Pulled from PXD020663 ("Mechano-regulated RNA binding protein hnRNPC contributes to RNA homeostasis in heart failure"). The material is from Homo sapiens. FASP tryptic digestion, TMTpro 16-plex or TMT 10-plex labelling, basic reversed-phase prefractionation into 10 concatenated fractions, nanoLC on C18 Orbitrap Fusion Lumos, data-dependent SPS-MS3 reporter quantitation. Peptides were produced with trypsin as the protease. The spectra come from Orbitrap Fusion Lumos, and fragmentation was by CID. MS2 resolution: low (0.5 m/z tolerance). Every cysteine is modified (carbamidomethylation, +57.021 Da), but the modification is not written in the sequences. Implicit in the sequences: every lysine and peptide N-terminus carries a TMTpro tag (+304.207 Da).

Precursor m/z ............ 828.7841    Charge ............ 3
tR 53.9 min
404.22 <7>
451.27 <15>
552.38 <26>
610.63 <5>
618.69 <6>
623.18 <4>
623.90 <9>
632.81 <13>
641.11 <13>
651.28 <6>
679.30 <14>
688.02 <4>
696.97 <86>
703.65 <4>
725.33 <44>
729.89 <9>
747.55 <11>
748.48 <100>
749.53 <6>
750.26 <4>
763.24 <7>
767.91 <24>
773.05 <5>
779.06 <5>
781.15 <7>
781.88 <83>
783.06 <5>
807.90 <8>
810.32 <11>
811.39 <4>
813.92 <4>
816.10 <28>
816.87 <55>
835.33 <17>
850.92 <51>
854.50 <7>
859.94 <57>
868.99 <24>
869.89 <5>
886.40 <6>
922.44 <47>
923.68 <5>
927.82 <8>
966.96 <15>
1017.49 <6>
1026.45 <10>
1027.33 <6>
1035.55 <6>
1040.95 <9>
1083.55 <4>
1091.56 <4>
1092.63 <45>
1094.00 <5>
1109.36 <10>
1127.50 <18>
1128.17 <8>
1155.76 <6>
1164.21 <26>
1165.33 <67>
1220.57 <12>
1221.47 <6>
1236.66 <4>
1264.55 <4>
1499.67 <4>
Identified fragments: [(451.27, "y1"), (552.38, "y2"), (651.28, "y3"), (748.48, "y4"), (835.33, "y5"), (922.44, "y6"), (1035.55, "y7"), (1092.63, "y8"), (1220.57, "y9"), (679.30, "y10++"), (729.89, "y11++"), (1040.95, "y16++"), (404.22, "b1"), (1026.45, "b6"), (1127.50, "b7"), (1264.55, "b8"), (632.81, "b8++"), (696.97, "b9++"), (725.33, "b10++"), (781.88, "b11++"), (868.99, "b13++"), (966.96, "b15++"), (1109.36, "b7-H2O"), (623.90, "b8-H2O++"), (859.94, "b13-H2O++"), (816.87, "b12-H2O++ or b12-NH3++"), (749.53, "y4 iso1"), (1027.33, "b6 iso1"), (1221.47, "y9 iso1")]
Best candidate: VYACEVTHQGLSSPVTK (secure)
Molecular formula: C97[13C]14H180N24[15N]4O33S; Monoisotopic mass: 2483.3339 Da; Backbone bonds with an ion: 12 of 16; Observed mass: 2483.330 Da